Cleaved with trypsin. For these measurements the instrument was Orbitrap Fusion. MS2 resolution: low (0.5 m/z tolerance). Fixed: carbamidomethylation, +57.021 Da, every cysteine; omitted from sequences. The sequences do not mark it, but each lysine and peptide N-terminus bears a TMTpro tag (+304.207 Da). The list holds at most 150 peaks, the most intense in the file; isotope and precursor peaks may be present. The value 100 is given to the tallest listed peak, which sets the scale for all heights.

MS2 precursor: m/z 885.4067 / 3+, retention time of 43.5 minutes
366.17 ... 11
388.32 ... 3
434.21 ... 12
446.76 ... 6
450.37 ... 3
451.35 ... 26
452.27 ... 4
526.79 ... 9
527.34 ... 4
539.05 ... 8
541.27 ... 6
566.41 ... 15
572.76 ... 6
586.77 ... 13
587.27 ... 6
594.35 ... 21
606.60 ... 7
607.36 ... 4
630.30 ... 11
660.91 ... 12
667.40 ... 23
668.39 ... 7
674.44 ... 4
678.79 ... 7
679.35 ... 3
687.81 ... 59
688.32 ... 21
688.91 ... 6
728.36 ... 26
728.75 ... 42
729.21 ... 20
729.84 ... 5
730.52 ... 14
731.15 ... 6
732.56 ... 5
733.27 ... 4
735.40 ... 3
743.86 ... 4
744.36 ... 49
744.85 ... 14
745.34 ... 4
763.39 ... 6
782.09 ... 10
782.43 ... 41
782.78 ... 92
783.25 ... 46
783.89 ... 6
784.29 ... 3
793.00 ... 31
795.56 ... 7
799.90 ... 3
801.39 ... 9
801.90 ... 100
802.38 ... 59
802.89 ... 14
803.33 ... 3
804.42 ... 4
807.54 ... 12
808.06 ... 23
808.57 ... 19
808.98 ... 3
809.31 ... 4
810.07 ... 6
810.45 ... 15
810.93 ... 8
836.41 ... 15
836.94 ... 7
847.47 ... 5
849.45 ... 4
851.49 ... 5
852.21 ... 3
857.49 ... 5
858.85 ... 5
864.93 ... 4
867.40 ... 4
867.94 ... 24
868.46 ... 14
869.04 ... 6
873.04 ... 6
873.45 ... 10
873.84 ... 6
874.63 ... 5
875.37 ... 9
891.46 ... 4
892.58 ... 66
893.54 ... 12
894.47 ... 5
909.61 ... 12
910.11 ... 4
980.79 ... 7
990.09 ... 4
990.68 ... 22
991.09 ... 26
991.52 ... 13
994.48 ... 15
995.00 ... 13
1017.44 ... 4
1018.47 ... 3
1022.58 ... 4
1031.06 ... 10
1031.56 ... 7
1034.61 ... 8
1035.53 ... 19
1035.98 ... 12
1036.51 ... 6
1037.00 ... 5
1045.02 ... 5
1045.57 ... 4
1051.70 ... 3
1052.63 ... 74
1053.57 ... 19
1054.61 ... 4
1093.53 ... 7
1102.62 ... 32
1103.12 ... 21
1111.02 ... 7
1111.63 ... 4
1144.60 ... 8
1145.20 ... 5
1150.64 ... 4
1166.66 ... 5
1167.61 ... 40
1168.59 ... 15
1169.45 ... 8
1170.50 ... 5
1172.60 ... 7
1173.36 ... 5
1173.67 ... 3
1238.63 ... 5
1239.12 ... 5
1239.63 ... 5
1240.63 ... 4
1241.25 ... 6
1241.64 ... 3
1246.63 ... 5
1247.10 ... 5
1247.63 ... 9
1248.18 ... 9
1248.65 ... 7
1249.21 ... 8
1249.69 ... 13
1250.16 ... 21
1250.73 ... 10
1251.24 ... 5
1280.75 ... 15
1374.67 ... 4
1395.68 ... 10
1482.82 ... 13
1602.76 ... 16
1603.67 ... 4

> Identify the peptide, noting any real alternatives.
ECPPSCHSDIDCPQTDK
Probability correct: 0.99
Runners-up: none in contention

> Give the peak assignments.
y1 +K 451.35, y2 +D 566.41, y3 +T 667.40, y4 +Q 795.56, y5 +P 892.58, y6 +C 1052.63, y6++ 526.79, y7 +D 1167.61, y8 +I 1280.75, y9 +D 1395.68, y10 +S 1482.82, y11++ +H 810.45, y15++ 1031.06, y16++ +C 1111.02, b1 +E 434.21, b2 +C 594.35, b6 1035.53, b7 +H 1172.60, b7++ 586.77, b8++ +S 630.30, b9 +D 1374.67, b9++ 687.81, b10++ +I 744.36, b11 +D 1602.76, b11++ 801.90, b14++ +CPQ 994.48, b15++ +T 1045.02, b16++ +D 1102.62, y6-H2O 1034.61, b5-H2O 857.49, b11-H2O++ 793.00, b15-H2O++ 1035.98, a7 1144.60, y1 iso1 452.27, y3 iso1 668.39, y5 iso1 893.54, y6 iso1 1053.57, y7 iso1 1168.59, b11 iso1 1603.67

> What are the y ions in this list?
y1, y2, y3, y4, y5, y6, y7, y8, y9, y10, y11, y15 and y16.